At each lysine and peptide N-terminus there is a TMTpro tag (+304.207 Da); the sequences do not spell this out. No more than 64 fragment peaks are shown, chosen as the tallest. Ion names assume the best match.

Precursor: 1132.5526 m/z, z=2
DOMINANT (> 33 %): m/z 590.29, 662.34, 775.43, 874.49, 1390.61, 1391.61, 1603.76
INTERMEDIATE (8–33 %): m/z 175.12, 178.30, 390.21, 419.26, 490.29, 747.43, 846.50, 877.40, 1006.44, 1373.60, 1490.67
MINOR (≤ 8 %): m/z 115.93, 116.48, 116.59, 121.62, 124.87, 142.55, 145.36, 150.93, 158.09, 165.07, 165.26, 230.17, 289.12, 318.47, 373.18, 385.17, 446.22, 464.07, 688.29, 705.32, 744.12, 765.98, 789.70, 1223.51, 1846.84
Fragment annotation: y1 = 175.12, y4 = 390.21, y6 = 590.29, y7 = 705.32, y9 = 877.40, y10 = 1006.44, y14 = 1390.61, b1 = 419.26, b2 = 490.29, b4 = 662.34, b5 = 775.43, b6 = 874.49, y1-NH3 = 158.09, y4-NH3 = 373.18, y7-NH3 = 688.29, a5 = 747.43, a6 = 846.50, int(PATD) = 385.17
Top candidate: NAGDLVPATDETADAESGAR (prob. 99%)
Mods: only the fixed ones; Molecular formula: C86[13C]7H151N25[15N]2O38; Precursor mass error: +0.8 ppm; Share of listed intensity explained: 63%; Bonds covered: 11 of 19; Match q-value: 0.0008; Protein match: CDKN2A-interacting protein (Cdkn2aip, Q8BI72); Residues: 42-61; Neutral mass: 2263.091 Da

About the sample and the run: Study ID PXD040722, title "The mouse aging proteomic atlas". Sampled organism(s): Mus musculus. Tissue pulverised in liquid nitrogen; whole-tissue lysate in Laemmli buffer or low-soluble fraction after SDS/water washes; S-Trap trypsin digestion, TMT16plex labelling, high-pH RP fractionation; nano-LC C18 on Orbitrap Fusion Lumos, positive DDA. The sample: strain: C57BL/6J; genotype: wild type; mixed in run: ages 6, 15, 24 and 30 months. Cleavage enzyme: trypsin. The spectra were recorded on Orbitrap Fusion Lumos.